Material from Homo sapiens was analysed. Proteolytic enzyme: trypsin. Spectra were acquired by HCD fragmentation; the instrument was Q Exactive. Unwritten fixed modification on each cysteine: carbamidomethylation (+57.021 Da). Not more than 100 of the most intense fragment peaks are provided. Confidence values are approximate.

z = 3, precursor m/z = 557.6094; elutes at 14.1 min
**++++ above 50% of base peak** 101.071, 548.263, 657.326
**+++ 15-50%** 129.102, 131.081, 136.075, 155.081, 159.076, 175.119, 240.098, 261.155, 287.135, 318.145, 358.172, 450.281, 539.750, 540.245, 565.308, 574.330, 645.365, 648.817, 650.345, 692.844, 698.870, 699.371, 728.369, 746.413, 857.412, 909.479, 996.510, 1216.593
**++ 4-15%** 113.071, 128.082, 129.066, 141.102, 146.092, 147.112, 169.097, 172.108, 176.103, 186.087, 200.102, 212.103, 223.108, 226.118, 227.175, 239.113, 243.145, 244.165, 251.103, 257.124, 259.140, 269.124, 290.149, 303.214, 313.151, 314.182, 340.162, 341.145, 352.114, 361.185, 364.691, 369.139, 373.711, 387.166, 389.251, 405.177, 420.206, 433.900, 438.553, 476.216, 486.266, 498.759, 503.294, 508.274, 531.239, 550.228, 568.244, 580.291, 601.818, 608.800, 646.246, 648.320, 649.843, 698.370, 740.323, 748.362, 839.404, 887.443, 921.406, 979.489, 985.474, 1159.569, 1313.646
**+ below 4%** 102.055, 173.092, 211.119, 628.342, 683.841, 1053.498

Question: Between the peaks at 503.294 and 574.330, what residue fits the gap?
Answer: Gap 71.036: alanine (A), residue mass 71.037.

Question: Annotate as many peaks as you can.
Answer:
147.11: y1
261.16: y2
131.08: y2²⁺
389.25: y3
503.29: y4
574.33: y5
645.37: y6
746.41: y7
373.71: y7²⁺
909.48: y8
996.51: y9
498.76: y9²⁺
1159.57: y10
580.29: y10²⁺
1216.59: y11
608.80: y11²⁺
1313.65: y12
657.33: y12²⁺
692.84: y13²⁺
159.08: b2
287.14: b3
358.17: b4
129.10: y1-H2O
243.15: y2-H2O
486.27: y4-NH3
628.34: y6-NH3
979.49: y9-NH3
648.32: y12-H2O²⁺
648.82: y12-NH3²⁺
683.84: y13-H2O²⁺
748.36: y14-NH3²⁺
269.12: b3-H2O
340.16: b4-H2O
341.15: b4-NH3
259.14: a3
141.10: int(AP-CO)
155.08: int(PG)
169.10: int(AP)
172.11: int(QA-CO)
173.09: int(TA)
186.09: int(GQ)
200.10: int(QA)
223.11: int(YS-CO)
226.12: int(APG)
251.10: int(YS)
257.12: int(GQA)
314.18: int(ANK)
318.15: int(PGY)
405.18: int(PGYS)
101.07: imm Q
136.08: imm Y

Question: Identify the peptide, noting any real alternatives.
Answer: TGQAPGYSYTAANKNK 0.99

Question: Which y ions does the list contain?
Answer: y1, y2, y3, y4, y5, y6, y7, y8, y9, y10, y11, y12 and y13.